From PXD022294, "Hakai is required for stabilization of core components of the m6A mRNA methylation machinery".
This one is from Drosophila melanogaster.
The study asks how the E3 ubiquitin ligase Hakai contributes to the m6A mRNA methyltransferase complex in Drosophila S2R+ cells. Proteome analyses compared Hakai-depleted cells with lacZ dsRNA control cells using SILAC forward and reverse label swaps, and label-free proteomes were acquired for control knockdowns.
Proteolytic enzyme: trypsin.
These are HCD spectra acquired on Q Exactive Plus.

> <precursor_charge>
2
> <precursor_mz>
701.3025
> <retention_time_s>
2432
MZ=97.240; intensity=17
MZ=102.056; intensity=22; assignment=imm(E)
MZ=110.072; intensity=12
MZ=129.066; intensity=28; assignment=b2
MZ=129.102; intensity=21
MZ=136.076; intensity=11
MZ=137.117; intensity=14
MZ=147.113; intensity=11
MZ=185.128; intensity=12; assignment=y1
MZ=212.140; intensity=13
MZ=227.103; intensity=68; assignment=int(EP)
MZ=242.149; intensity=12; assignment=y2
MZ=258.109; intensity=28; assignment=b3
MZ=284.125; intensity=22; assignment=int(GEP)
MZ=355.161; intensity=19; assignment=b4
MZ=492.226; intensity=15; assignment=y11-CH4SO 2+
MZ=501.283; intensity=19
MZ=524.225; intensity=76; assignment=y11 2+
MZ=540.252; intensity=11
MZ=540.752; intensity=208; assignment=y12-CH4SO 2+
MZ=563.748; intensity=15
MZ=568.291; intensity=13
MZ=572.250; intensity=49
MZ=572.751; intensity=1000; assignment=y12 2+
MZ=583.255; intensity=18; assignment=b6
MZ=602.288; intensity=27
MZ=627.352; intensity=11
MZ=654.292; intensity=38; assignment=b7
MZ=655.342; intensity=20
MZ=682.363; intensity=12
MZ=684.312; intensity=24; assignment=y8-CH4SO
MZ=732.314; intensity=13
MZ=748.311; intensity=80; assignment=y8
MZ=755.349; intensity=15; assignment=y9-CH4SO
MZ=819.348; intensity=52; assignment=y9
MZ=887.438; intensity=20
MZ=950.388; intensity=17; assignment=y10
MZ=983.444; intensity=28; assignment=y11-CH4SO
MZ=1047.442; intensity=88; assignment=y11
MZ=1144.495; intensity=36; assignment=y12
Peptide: AGEPPMAGGGM[Oxidation]GMGR[Label:13C(6)15N(4)] 50% or AGEPPMAGGGMGM[Oxidation]GR[Label:13C(6)15N(4)] 45%
Same sequence; the site is what is uncertain.
Protein: T-complex protein 1 subunit eta (CCT7, Q9VHL2) | Observed mass: 1400.590 Da